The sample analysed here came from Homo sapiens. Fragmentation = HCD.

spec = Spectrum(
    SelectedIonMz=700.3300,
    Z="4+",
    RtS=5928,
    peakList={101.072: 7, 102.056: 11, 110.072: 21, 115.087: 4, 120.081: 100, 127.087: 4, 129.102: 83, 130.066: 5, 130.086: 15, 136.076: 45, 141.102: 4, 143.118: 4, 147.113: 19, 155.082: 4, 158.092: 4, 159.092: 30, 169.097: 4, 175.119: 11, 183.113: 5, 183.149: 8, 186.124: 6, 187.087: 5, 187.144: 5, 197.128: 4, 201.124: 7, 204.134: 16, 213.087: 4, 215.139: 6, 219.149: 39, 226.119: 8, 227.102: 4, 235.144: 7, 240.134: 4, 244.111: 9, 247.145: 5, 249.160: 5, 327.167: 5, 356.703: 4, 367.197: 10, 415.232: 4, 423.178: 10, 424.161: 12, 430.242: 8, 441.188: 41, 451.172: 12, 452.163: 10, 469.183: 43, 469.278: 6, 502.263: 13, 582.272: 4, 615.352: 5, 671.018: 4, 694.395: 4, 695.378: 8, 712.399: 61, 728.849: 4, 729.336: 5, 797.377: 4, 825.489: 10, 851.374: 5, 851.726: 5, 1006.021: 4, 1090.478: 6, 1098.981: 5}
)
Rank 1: FVGGIKEDTEEHHLRDYFEEYGK
Match confidence: good
Not ruled out: -
Chemical formula: C126H180N32O41; Theoretical neutral mass: 2797.2984 Da; Error: -2.7 ppm; Cleavages seen: 7 of 22; Source protein: Heterogeneous nuclear ribonucleoproteins A2/B1 (HNRNPA2B1, P22626); Neutral mass: 2797.291 Da; Residues whose order the peaks leave open: F1-V2, G3-K6, E7-E11, H13-E20
Fragment assignments: {"147.113": "y1+", "204.134": "y2+", "367.197": "y3+", "728.849": "y11++", "797.377": "y12++", "1098.981": "y17++", "247.145": "b2+", "129.102": "y1-H2O+", "130.086": "y1-NH3+", "186.124": "y2-H2O+", "1090.478": "y17-NH3++", "219.149": "a2+", "582.272": "internal-RDYF", "102.056": "Imm-E", "110.072": "Imm-H", "120.081": "Imm-F", "136.076": "Imm-Y"}